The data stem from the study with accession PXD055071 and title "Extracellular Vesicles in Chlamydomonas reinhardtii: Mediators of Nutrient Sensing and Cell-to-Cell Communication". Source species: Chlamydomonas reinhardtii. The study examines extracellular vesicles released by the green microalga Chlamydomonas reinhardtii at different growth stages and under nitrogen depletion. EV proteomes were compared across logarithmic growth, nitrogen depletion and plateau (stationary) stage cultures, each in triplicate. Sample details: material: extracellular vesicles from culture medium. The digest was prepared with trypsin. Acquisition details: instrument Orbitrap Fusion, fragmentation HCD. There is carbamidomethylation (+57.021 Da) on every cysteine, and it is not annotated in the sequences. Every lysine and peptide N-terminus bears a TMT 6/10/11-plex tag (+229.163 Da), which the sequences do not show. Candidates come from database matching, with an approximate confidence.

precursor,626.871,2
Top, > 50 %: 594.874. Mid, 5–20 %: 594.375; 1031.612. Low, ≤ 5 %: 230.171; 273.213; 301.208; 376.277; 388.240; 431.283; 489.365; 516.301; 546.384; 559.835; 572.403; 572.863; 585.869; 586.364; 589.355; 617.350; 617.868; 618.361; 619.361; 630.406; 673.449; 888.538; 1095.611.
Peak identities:
230.171 intact tag
273.213 a1
301.208 b1
376.277 y1
388.240 b2
489.365 y2
516.301 b3
572.403 y3-CH4SO
589.355 a4
594.874 precursor-CH4SO++
617.350 b4
617.868 precursor-H2O++
618.361 precursor-NH3++
673.449 y4-CH4SO
888.538 y6-CH4SO
Possible peptides:
- ASQTM[Oxidation]LK	probable
Matched intensity: 78%; Bond coverage: 6 of 6; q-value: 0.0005; Species: Chlamydomonas reinhardtii; Residues whose order the peaks leave open: none